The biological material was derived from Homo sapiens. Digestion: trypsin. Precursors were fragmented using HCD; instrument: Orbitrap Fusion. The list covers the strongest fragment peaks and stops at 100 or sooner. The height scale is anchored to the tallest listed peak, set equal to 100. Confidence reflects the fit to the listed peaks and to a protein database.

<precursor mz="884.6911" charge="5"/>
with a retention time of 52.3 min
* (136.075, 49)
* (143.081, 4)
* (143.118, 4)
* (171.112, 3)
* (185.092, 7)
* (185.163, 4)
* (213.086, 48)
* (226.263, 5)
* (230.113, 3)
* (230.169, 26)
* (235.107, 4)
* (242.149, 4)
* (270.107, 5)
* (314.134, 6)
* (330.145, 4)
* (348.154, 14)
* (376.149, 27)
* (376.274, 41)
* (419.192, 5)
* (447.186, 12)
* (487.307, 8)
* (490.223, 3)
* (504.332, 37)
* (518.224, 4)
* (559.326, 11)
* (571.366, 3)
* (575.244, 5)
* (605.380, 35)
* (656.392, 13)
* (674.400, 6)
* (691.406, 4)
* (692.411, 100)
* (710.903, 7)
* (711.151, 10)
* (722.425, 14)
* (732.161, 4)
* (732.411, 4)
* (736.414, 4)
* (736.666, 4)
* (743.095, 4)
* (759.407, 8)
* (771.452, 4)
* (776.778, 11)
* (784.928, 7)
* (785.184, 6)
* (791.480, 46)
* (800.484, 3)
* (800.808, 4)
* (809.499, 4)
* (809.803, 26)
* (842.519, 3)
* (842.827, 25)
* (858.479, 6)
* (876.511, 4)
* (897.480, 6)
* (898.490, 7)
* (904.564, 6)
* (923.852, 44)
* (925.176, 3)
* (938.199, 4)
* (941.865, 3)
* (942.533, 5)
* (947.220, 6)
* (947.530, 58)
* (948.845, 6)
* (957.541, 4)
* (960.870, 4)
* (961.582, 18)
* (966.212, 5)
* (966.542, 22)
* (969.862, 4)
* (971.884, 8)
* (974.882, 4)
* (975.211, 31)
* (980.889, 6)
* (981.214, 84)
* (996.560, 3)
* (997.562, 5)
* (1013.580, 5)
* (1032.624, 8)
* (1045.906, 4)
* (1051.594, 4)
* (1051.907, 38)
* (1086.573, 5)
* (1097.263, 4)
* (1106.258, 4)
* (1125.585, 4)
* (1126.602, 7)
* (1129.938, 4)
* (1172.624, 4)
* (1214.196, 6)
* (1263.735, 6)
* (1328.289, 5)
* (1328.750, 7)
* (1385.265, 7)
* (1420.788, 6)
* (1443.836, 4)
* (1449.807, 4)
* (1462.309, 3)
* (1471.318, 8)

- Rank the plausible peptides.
  [+229.1629]-TLDAEVVEK[+229.1629]PAK[+229.1629]EETVVENATPDYAAGLVSTQK[+229.1629] - 99%

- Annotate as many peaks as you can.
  [(376.274, "y1 +K[+229.1629]"), (504.332, "y2 +Q"), (605.380, "y3 +T"), (692.411, "y4 +S"), (791.480, "y5 +V"), (904.564, "y6 +L"), (961.582, "y7 +G"), (1032.624, "y8 +A"), (559.326, "b3 +[+229.1629]-TLD"), (759.407, "b5 +AE"), (858.479, "b6 +V"), (957.541, "b7 +V"), (1086.573, "b8 +E"), (1443.836, "b9 +K[+229.1629]"), (722.425, "b9(2+)"), (743.095, "b14(3+)"), (776.778, "b15(3+) +T"), (1214.196, "b16(2+) +V"), (809.803, "b16(3+)"), (1263.735, "b17(2+) +V"), (842.827, "b17(3+)"), (1385.265, "b19(2+) +EN"), (923.852, "b19(3+)"), (1420.788, "b20(2+) +A"), (947.530, "b20(3+)"), (1471.318, "b21(2+) +T"), (981.214, "b21(3+)"), (1051.907, "b23(3+) +PD"), (1106.258, "b24(3+) +Y"), (1129.938, "b25(3+) +A"), (1172.624, "b27(3+) +AG"), (487.307, "y2-NH3"), (674.400, "y4-H2O"), (1462.309, "b21-H2O(2+)"), (143.081, "internal AA"), (143.118, "internal GL-CO"), (171.112, "internal GL"), (185.092, "internal PD-CO"), (213.086, "internal PD"), (230.113, "internal TQ"), (235.107, "internal YA"), (242.149, "internal AGL"), (314.134, "internal TPD"), (376.149, "internal PDY"), (447.186, "internal PDYA"), (518.224, "internal PDYAA"), (575.244, "internal PDYAAG"), (136.075, "imm(Y)"), (230.169, "intact tag")]

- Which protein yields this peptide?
  Negative elongation factor A (NELFA, Q9H3P2), residues 277 to 309.

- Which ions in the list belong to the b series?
  b3, b5, b6, b7, b8, b9, b14, b15, b16, b17, b19, b20, b21, b23, b24, b25 and b27.

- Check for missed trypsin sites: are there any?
  Count: 1. Location: after K12.